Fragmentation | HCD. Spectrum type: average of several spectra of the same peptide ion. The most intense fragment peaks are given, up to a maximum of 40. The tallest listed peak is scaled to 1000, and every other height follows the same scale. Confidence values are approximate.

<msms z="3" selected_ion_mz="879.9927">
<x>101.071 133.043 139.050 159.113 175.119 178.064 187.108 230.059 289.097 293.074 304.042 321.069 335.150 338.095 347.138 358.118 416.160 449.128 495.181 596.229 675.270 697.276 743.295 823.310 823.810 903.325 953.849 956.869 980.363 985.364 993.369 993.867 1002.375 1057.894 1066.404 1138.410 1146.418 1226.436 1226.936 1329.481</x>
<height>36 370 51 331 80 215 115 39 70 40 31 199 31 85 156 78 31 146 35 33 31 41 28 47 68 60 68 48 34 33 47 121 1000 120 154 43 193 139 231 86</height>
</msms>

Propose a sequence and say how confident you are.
{"SVC(+57.02)C(+57.02)QPTC(+57.02)C(+57.02)RPSC(+57.02)C(+57.02)QTTC(+57.02)C(+57.02)R": 0.99}

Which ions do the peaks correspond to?
| m/z | ion |
|---|---|
| 101.071 | imm. Q |
| 133.043 | imm. C(cam) |
| 159.113 | a2 |
| 175.119 | y1 |
| 187.108 | b2 |
| 289.097 | internal-C(+57.02)Q |
| 293.074 | internal-C(+57.02)C(+57.02)-CO |
| 321.069 | internal-C(+57.02)C(+57.02) |
| 335.150 | y2 |
| 347.138 | b3 |
| 449.128 | internal-C(+57.02)C(+57.02)Q |
| 495.181 | y3 |
| 596.229 | y4 |
| 675.270 | internal-PTC(+57.02)C(+57.02)R |
| 697.276 | y5 |
| 743.295 | y11++ |
| 823.310 | y12++ |
| 823.810 | y12++ iso1 |
| 903.325 | y13++ |
| 953.849 | y14++ |
| 985.364 | y7 |
| 993.867 | y15-NH3++ |
| 1002.375 | y15++ |
| 1057.894 | y16-NH3++ |
| 1066.404 | y16++ |
| 1146.418 | y17++ |
| 1226.436 | y18++ |
| 1226.936 | y18++ iso1 |
| 1329.481 | y10 |

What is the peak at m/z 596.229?
That peak, m/z 596.229, is y4: the last 4 residues (TCCR), charge 1+.